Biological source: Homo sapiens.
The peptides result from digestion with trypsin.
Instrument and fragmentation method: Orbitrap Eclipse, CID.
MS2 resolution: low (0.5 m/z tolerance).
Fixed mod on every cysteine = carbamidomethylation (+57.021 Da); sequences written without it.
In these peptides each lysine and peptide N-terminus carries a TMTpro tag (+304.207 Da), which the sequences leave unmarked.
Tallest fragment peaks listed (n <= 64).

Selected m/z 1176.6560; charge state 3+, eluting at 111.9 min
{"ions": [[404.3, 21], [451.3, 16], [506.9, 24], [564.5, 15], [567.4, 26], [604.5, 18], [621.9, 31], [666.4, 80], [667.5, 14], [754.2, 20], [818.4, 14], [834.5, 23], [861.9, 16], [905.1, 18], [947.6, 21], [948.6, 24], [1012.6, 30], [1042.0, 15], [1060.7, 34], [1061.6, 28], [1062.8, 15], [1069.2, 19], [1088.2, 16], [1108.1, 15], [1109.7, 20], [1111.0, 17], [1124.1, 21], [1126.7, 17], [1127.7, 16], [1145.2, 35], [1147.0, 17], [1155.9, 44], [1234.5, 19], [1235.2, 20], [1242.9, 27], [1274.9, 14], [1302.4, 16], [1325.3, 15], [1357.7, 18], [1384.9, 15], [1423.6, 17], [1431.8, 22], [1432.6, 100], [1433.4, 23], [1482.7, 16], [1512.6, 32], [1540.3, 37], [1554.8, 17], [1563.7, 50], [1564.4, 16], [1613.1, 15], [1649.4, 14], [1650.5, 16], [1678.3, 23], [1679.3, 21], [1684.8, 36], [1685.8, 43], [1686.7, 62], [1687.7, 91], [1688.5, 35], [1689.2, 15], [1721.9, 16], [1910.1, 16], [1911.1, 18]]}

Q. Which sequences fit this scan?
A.
1. VYVPALIFGQLLTSSNYDDDEKK (secure)

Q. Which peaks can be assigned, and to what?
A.
451.3,y1
506.9,y3 2+
1127.7,y4
564.5,y4 2+
621.9,y5 2+
1357.7,y6
1721.9,y9
905.1,y10 2+
1910.1,y11
1234.5,y16 2+
1431.8,y20 2+
404.3,b1
567.4,b2
666.4,b3
834.5,b5
1060.7,b7
604.5,b8 2+
1109.7,y4-H2O
947.6,b6 or b15 2+
667.5,b3 13C
1061.6,b7 13C
1911.1,y11 13C

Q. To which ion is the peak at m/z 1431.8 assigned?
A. m/z 1431.8 corresponds to y20 2+, i.e. the last 20 residues (PALIFGQLLTSSNYDDDEKK), charge 2+.

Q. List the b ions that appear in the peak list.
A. b1, b2, b3, b5, b7 and b8.